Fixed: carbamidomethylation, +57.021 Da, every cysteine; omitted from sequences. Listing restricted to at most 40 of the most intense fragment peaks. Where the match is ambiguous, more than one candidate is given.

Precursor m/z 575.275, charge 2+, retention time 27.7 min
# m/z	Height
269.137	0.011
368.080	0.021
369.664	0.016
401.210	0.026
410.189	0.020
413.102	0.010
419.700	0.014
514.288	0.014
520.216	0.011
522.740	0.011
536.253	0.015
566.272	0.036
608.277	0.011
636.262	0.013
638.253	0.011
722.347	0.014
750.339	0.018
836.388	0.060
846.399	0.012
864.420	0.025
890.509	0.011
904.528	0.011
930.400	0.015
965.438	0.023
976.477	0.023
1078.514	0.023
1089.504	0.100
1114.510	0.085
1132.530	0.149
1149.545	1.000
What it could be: unassigned
Neutral mass: 1148.535 Da

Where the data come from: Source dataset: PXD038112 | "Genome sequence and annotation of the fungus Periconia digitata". The sample material stems from Periconia digitata. Mycelium ground in liquid nitrogen, sequential Tris/NaCl/urea/guanidine extraction, reduction, alkylation, trypsin digestion, C18 cleanup; nanoUHPLC timsTOF Pro PASEF DDA, Aurora C18 column, 57 min gradient. Experimental condition: strain: Y3 (CNCM I-4278); material: mycelium. Protease used: trypsin. Which instrument? timsTOF Pro.